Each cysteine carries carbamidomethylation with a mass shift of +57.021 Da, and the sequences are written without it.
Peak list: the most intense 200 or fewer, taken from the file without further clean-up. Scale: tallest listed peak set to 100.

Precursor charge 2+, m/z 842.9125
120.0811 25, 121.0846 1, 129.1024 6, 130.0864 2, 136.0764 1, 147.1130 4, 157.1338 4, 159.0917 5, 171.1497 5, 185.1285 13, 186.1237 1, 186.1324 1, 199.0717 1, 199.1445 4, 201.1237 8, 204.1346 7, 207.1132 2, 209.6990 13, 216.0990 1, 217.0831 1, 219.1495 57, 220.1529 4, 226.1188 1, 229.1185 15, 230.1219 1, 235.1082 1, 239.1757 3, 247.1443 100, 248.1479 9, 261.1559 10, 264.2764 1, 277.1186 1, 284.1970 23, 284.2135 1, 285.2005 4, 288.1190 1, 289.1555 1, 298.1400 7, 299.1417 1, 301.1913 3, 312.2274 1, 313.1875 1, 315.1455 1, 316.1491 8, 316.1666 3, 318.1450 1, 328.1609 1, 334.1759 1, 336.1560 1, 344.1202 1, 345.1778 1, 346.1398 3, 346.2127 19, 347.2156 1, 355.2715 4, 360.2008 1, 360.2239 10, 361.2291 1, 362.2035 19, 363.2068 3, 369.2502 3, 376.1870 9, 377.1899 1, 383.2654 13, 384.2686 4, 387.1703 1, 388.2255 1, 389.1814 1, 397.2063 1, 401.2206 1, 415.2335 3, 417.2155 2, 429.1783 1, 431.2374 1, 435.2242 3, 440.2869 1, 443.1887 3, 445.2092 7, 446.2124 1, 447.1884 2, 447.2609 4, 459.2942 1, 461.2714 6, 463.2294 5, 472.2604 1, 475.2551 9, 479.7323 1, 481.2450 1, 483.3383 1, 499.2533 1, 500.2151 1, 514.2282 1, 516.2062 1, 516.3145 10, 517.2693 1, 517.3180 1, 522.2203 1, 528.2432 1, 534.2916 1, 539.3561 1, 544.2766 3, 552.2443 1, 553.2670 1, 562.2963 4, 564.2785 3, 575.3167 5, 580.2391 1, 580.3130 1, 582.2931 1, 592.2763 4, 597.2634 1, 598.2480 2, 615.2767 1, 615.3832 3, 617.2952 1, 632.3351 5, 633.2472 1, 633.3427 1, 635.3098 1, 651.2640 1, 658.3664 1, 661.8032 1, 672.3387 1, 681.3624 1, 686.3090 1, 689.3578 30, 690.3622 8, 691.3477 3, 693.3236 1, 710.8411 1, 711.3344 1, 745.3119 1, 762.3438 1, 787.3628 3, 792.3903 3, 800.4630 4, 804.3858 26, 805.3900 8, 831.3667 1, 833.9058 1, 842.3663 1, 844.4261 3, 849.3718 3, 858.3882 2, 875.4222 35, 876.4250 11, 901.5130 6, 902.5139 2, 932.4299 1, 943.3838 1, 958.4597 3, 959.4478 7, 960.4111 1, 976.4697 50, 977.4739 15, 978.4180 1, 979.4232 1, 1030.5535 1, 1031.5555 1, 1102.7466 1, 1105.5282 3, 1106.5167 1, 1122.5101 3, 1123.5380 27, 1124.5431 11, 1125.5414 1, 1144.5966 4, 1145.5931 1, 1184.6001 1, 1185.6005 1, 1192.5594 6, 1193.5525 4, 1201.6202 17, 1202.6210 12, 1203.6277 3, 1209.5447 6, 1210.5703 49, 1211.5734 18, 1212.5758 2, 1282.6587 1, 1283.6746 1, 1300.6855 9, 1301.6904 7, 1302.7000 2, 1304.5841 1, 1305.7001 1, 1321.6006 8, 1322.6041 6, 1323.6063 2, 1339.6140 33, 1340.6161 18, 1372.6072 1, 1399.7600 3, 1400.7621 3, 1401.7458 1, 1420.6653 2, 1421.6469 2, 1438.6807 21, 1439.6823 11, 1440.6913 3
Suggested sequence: VFVESFTADGGNVTNK
How sure: very strong, 99%
Modified residues: none; Precursor error: +0.0 ppm; Cleavages seen: 14 of 15; Neutral mass: 1683.810 Da
Fragment assignments:
- y1, 147.1130
- y2, 261.1559
- y3, 362.2035
- y4, 461.2714
- y5, 575.3167
- y6, 632.3351
- y7, 689.3578
- y8, 804.3858
- y9, 875.4222
- y10, 976.4697
- y11, 1123.5380
- y12, 1210.5703
- y13, 1339.6140
- y14, 1438.6807
- b2, 247.1443
- b3, 346.2127
- b4, 475.2551
- y1-H2O, 129.1024
- y1-NH3, 130.0864
- y3-NH3, 345.1778
- y8-NH3, 787.3628
- y9-NH3, 858.3882
- y10-H2O, 958.4597
- y10-NH3, 959.4478
- y10-H2O++, 479.7323
- y11-H2O, 1105.5282
- y11-NH3, 1106.5167
- y11-H2O++, 553.2670
- y12-H2O, 1192.5594
- y13-H2O, 1321.6006
- y13-NH3++, 661.8032
- y14-H2O, 1420.6653
- y14-NH3, 1421.6469
- y14-H2O++, 710.8411
- y14-NH3++, 711.3344
- b5-H2O, 544.2766
- b6-H2O, 691.3477
- b7-H2O, 792.3903
- a2, 219.1495
- a4, 447.2609
- precursor-H2O++, 833.9058
- internal ES-H2O, 199.0717
- internal VT, 201.1237
- internal SF-CO, 207.1132
- internal TN, 216.0990
- internal ES, 217.0831
- internal VE, 229.1185
- internal SF, 235.1082
- internal TAD, 288.1190
- internal VES-H2O, 298.1400
- internal VES, 316.1491
- internal SFT-H2O, 318.1450
- internal GGNV, 328.1609
- internal SFT, 336.1560
- internal DGGN, 344.1202
- internal FVE, 376.1870
- imm. F, 120.0811
- imm. F isotope, 121.0846
- a2 isotope, 220.1529
- internal VE isotope, 230.1219
- b2 isotope, 248.1479
- internal VES-H2O isotope, 299.1417
- b3 isotope, 347.2156
- y3 isotope, 363.2068
- internal FVE isotope, 377.1899
- y6 isotope, 633.3427
- y7 isotope, 690.3622
- y8 isotope, 805.3900
- y9 isotope, 876.4250
- y10 isotope, 977.4739
- y11 isotope, 1124.5431
- y11 2nd isotope, 1125.5414
- y12-H2O isotope, 1193.5525
- y12 isotope, 1211.5734
- y12 2nd isotope, 1212.5758
- y13-H2O isotope, 1322.6041
- y13-H2O 2nd isotope, 1323.6063
- y13 isotope, 1340.6161
- y14 isotope, 1439.6823
- y14 2nd isotope, 1440.6913
Likely co-fragmented peptide: AIVVVGNETGQVGVGVGK [z=2] - b2 185.1285, y2 204.1346, b3 284.1970, y4 360.2239, b4 383.2654, y5 459.2942, y6 516.3145, b6 539.3561, y7 615.3832, y9 800.4630, y10 901.5130, y11 1030.5535, y12 1144.5966, y13 1201.6202, y14 1300.6855, y15 1399.7600

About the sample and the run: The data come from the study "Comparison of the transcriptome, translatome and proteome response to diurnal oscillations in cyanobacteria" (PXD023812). Biological source: Synechocystis sp. PCC 6803 substr. GT-I. The sample: strain: PCC 6803 substrain GT-I; material: cells; medium: BG-11; setting: turbidostat photobioreactor, artificial day-night light regime, 7% CO2. Digestion enzyme: trypsin. Instrument used: Q Exactive HF. Fragmentation used: HCD.